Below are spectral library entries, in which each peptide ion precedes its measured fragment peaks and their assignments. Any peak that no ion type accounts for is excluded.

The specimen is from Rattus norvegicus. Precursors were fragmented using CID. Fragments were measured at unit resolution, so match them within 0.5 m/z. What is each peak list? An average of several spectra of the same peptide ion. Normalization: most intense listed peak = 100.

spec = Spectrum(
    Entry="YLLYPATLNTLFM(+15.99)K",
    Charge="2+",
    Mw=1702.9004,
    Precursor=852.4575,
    ions={249.17: (11, "a2"), 277.17: (44, "b2"), 294.17: (1, "y2"), 390.27: (39, "b3"), 441.27: (4, "y3"), 525.37: (8, "a4"), 535.37: (1, "b4-18"), 553.37: (6, "b4"), 554.37: (2, "y4"), 567.40: (4, "y10-18^2"), 576.33: (18, "y10^2"), 655.40: (4, "y5"), 657.87: (10, "y11^2"), 693.47: (3, "a6"), 705.47: (3, "y12-18^2"), 769.50: (6, "y6"), 882.63: (5, "y7"), 983.63: (7, "y8"), 1054.67: (7, "y9"), 1151.67: (100, "y10"), 1314.83: (15, "y11"), 1427.90: (7, "y12")}
)
How sure: 99%